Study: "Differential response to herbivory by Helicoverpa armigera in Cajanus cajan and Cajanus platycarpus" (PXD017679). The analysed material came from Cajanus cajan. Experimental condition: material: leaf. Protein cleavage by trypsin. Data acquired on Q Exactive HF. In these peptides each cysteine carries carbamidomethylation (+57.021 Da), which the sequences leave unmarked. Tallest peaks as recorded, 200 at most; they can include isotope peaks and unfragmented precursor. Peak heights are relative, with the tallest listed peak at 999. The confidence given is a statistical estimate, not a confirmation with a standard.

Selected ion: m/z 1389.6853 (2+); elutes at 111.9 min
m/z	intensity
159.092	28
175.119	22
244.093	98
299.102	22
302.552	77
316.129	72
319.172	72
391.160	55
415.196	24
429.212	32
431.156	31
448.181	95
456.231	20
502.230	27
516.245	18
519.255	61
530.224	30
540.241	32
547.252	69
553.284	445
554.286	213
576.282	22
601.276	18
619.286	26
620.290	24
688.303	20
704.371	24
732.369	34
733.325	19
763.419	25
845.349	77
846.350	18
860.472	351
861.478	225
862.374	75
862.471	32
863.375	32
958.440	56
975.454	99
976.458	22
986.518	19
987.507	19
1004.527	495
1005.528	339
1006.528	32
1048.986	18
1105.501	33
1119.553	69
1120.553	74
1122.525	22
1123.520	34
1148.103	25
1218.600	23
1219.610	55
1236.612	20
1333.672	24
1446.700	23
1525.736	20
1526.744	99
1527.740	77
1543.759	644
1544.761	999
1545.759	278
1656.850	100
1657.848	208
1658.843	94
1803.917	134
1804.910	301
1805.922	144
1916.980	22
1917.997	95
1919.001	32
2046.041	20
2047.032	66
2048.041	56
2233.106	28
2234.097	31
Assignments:
m/z 175.12: y1
m/z 319.17: y3
m/z 456.23: y4
m/z 553.28: y5
m/z 763.42: y7
m/z 860.47: y8
m/z 1004.53: y10
m/z 1119.55: y11
m/z 1543.76: y15
m/z 1656.85: y16
m/z 1803.92: y17
m/z 1916.98: y18
m/z 2046.04: y19
m/z 244.09: b2
m/z 391.16: b3
m/z 448.18: b4
m/z 547.25: b5
m/z 733.33: b6
m/z 862.37: b7
m/z 975.45: b8
m/z 1122.53: b9
m/z 1446.70: b12
m/z 986.52: y10-18
m/z 987.51: y10-17
m/z 1525.74: y15-18
m/z 1526.74: y15-17
m/z 431.16: b4-17
m/z 530.22: b5-17
m/z 845.35: b7-17
m/z 958.44: b8-17
m/z 1105.50: b9-17
m/z 519.26: a5
m/z 316.13: int. WE
m/z 415.20: int. VWE
m/z 429.21: int. WEI
m/z 540.24: int. PNNVD
m/z 576.28: int. WEIF
m/z 159.09: W immonium
m/z 554.29: y5+i
m/z 846.35: b7-17+i
m/z 861.48: y8+i
m/z 863.38: b7+i
m/z 976.46: b8+i
m/z 1005.53: y10+i
m/z 1006.53: y10+2i
m/z 1120.55: y11+i
m/z 1527.74: y15-17+i
m/z 1544.76: y15+i
m/z 1545.76: y15+2i
Sequence: NEFGVWEIFLPNNVDGSPPIPHGSR - 99%
Mods: none
Molecular formula: C127H184N34O37
Error: -0.0 ppm
Explained intensity: 79%
Bond coverage: 18 of 24
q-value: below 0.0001
Protein: Glycoside hydrolase family 13 N-terminal domain-containing protein (KK1_010330, A0A151TVK3)
Position in protein: 251-275
Species: Cajanus cajan
Precursor neutral mass: 2777.356 Da